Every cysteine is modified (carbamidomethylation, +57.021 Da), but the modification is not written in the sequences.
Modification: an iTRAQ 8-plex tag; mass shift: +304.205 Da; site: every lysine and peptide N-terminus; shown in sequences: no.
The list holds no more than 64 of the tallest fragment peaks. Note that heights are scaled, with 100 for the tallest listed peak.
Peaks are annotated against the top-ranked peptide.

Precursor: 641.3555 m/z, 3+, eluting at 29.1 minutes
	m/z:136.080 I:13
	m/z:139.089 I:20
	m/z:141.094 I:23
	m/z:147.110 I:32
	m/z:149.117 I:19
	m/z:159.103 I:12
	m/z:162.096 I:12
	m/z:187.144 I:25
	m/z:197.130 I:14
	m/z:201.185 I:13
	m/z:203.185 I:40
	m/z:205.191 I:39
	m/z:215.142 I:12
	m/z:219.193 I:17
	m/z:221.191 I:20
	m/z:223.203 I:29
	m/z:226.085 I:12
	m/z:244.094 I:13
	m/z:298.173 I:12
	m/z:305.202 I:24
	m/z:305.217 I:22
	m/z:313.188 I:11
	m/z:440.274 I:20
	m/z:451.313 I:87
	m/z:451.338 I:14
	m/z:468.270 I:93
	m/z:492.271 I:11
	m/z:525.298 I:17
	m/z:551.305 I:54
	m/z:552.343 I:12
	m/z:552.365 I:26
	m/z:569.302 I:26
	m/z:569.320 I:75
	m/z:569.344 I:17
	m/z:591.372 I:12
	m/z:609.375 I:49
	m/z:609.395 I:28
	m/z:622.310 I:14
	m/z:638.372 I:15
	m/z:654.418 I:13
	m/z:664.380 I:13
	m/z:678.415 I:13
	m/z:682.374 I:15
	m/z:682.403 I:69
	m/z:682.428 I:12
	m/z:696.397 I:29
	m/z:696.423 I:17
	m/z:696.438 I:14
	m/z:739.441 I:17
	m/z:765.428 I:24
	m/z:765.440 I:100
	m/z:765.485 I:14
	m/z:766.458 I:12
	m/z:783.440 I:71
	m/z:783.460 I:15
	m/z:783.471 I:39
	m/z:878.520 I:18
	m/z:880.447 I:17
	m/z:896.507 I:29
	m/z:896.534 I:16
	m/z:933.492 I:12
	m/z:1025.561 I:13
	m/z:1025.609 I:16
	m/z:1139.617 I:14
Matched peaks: y1 at 451.313, y2 at 552.365, y3 at 609.395, y3^2 at 305.202, y4 at 696.423, y5 at 783.440, b1 at 468.270, b2 at 569.320, b3 at 682.403, b4 at 783.460, b5 at 896.534, b6 at 1025.561, b7 at 1139.617, y3-H2O at 591.372, y4-H2O at 678.415, y6-NH3 at 880.447, b2-H2O at 551.305, b4-H2O at 765.440, b5-H2O at 878.520, a1 at 440.274, a3 at 654.418
Best hit: YTLTLENSSGTK, 99%
Formula: C70[13C]14H140N20[15N]2O28
Calculated monoisotopic mass: 1921.0618 Da
Precursor error: -8.9 ppm
Matched intensity: 49%
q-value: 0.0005
From protein: Titin (TTN, A0ABI8A553)
Location: 25154-25165
Species: Felis catus
Precursor neutral mass: 1921.045 Da
Order not fixed by the main ion series: none

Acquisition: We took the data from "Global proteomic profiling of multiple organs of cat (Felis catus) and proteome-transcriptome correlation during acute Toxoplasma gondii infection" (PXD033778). The sample was taken from Felis catus. The sample: time: 7 days post-infection. Digestion of the proteins employed trypsin. The experiment used TripleTOF 5600 as its mass spectrometer.